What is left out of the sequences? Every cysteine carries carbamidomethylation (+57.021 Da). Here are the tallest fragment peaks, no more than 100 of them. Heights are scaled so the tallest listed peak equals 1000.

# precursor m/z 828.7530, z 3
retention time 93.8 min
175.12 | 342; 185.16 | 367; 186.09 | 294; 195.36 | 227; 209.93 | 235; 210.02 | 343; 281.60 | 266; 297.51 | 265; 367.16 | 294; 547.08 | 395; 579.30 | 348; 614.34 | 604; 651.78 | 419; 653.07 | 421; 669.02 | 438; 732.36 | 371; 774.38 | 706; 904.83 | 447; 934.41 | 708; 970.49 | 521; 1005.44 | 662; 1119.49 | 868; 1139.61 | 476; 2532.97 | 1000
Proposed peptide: VLTETRPGDGILLNACCPGWVR [90%]
Calculated mass: 2483.2413 Da
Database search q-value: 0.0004
Precursor neutral mass: 2483.237 Da
Residues whose order the peaks leave open: V1-I11, P18-V21
Assignments:
- y1, 175.12
- a2, 185.16
- int NA, 186.09
- y5, 614.34
- y6, 774.38
- y7, 934.41
- y8, 1005.44
- y9, 1119.49
- b11, 1139.61

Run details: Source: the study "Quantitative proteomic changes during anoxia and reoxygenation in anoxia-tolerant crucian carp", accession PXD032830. The study asks how the proteome of the anoxia-tolerant crucian carp responds to anoxia and reoxygenation. Brain, heart and liver from fish kept in normoxia, five days of anoxia, or five days of anoxia plus one day of reoxygenation (six fish per group) were analysed by label-free proteomics. Experimental condition: organism: Carassius carassius. Proteolysis: trypsin. Instrument used: Q Exactive.